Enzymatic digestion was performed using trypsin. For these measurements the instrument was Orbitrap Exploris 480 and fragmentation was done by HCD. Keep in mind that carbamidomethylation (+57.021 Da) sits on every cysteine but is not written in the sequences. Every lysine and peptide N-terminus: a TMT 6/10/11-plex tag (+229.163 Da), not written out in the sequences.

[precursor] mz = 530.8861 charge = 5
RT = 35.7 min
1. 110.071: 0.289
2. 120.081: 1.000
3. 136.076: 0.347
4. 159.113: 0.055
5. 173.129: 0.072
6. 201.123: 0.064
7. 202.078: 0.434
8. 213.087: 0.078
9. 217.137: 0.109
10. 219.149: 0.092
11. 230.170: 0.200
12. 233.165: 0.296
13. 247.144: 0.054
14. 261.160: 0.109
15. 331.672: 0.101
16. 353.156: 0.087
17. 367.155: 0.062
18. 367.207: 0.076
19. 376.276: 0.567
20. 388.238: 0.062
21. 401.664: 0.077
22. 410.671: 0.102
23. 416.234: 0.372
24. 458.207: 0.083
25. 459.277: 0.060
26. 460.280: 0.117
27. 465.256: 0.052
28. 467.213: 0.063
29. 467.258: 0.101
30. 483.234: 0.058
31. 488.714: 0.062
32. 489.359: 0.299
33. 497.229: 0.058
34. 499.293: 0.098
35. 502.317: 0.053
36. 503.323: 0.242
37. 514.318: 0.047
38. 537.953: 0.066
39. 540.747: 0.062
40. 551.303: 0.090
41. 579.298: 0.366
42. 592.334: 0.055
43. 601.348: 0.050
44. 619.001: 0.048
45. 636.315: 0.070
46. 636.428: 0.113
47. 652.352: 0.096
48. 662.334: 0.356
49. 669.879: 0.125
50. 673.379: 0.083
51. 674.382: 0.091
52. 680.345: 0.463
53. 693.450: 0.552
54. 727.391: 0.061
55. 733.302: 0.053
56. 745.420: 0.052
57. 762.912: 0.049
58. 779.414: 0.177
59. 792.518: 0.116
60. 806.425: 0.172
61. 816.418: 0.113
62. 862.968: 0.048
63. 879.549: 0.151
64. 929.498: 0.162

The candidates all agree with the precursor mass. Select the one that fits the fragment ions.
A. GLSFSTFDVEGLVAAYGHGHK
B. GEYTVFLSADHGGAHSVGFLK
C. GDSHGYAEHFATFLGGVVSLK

GEYTVFLSADHGGAHSVGFLK (B). Totals of matched b and y ions: 2 for A, 17 for B and 2 for C.

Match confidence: 99%
Identified fragments: y1+ (376.28), y2+ (489.36), y3+ (636.43), y4+ (693.45), y5+ (792.52), y6+ (879.55), y10++ (601.35), y11++ (669.88), y12++ (727.39), y13++ (762.91), y14++ (806.43), y14+++ (537.95), y15++ (862.97), b2+ (416.23), b3+ (579.30), b4+ (680.35), b5+ (779.41), b4-H2O+ (662.33), a2+ (388.24), a3+ (551.30), a4+ (652.35), internal TV-CO (173.13), internal TV (201.12), internal VF-CO (219.15), internal FL-CO (233.17), internal VF (247.14), internal FL (261.16), internal GAHS (353.16), immonium H (110.07), immonium F (120.08), immonium Y (136.08), tag ion (230.17)